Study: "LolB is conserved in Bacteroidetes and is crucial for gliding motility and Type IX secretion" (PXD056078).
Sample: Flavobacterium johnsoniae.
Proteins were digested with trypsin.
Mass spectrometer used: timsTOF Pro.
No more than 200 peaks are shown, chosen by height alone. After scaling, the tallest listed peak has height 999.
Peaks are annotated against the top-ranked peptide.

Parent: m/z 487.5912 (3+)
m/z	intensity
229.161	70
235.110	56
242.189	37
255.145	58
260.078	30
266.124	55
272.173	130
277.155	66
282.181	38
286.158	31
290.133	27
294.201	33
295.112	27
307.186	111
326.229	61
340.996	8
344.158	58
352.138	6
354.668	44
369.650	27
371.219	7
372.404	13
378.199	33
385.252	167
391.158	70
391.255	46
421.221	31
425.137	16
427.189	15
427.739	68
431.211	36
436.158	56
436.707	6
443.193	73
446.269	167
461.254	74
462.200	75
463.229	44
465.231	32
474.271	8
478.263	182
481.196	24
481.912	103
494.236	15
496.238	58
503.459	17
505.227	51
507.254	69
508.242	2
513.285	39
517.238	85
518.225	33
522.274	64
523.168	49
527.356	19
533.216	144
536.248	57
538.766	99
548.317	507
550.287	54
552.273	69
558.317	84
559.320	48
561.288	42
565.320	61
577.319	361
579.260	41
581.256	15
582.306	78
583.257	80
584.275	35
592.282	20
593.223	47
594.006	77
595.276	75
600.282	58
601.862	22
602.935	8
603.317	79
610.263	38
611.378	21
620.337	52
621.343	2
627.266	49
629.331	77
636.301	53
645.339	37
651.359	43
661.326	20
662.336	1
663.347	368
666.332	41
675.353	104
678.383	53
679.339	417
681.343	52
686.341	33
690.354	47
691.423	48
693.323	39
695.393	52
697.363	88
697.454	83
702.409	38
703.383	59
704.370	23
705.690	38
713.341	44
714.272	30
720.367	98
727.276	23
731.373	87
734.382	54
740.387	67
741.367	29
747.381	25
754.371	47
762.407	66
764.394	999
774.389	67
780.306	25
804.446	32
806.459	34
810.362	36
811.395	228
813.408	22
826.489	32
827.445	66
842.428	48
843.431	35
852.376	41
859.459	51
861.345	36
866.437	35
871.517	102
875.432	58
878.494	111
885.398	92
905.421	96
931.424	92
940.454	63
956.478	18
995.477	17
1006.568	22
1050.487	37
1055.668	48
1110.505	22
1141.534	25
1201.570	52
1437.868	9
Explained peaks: 446.27 y3, 577.32 y4, 740.39 y5, 421.22 y6++, 242.19 b2, 620.34 b5, 508.24 b8++, 1201.57 b9, 603.32 b5-NH3, 703.38 b6-H2O, 704.37 b6-NH3, 866.44 b7-H2O, 592.28 b9-H2O++, 481.91 precursor-NH3+++, 621.34 b5 isotope
Candidate: IKYTNTYMWLK (high)
Modifications: none
Monoisotopic mass: 1459.7534 Da
Intensity explained: 11%
Bonds covered: 6 of 10
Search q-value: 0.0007
Order taken from the database: I1-K2, Y3-N5, L10-K11